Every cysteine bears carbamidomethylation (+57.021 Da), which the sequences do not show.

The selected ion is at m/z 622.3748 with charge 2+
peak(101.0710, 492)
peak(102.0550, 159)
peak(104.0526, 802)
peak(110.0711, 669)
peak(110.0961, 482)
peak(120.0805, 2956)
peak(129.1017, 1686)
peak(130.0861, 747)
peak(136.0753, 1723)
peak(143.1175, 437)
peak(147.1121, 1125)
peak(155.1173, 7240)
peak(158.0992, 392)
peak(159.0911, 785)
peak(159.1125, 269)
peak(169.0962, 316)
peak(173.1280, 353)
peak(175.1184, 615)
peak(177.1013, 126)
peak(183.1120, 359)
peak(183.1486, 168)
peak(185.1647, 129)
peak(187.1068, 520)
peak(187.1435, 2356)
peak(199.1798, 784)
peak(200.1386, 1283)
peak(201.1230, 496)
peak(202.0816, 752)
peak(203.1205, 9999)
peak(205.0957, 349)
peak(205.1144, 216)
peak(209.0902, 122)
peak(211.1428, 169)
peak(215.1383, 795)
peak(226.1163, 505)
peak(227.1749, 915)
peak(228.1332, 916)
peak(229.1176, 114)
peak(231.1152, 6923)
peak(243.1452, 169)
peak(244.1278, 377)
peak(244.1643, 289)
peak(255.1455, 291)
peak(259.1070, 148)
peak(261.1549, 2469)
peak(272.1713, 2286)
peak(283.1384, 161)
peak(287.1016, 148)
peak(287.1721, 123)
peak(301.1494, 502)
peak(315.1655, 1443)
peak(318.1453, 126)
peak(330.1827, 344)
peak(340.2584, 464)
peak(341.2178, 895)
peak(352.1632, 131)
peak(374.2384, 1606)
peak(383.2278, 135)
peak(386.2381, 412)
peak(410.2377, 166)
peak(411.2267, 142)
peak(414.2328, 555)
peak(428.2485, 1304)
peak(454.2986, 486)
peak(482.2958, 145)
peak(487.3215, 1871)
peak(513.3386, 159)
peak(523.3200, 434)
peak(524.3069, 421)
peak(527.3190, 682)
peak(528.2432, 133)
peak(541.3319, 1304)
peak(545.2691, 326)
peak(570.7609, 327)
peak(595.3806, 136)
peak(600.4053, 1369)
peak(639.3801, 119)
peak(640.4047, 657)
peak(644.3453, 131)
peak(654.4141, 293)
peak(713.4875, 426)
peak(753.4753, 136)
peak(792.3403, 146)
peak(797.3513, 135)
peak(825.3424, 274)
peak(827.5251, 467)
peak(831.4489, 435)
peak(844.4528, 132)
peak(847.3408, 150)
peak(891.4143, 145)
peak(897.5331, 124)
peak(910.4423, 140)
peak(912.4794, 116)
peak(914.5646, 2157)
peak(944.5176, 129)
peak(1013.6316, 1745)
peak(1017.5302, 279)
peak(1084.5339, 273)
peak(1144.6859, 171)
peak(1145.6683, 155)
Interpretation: VMVSNILLINK (0.99)
Mass error: -1.6 ppm
Intensity explained: 57%
Cleavages seen: 9 of 10
Source protein: Guanine deaminase (GDA, Q9Y2T3)
Residues: 347-357
Neutral mass: 1242.735 Da
Stretches of unproven order: V1-M2
Labelled peaks:
- immonium M, 104.05
- y1-H2O+, 129.10
- y1-NH3+, 130.09
- y1+, 147.11
- int VS-CO, 159.11
- int VS-H2O, 169.10
- int VS, 187.11
- int IL-CO, 199.18
- int NI-CO, 200.14
- int SN, 202.08
- a2+, 203.12
- int IL, 227.17
- int NI, 228.13
- b2+, 231.12
- y2-H2O+, 243.15
- y2-NH3+, 244.13
- y2+, 261.15
- int VSN-H2O, 283.14
- int VSN, 301.15
- int SNI, 315.17
- int MVS, 318.15
- b3+, 330.18
- int ILL, 340.26
- int NIL, 341.22
- y3+, 374.24
- int VSNI, 414.23
- int SNIL, 428.25
- int NILL, 454.30
- y4+, 487.32
- y5+, 600.41
- b6+, 644.35
- y6+, 713.49
- y7+, 827.53
- y8-NH3+, 897.53
- y8+, 914.56
- y9+, 1013.63

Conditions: The sample was sourced from Homo sapiens. Sample details: run type: fraction series; strain: HCCLM3; material: cells; health: hepatocellular carcinoma; method: Q Exactive, data-dependent LC-MS/MS. Fragmentation = HCD.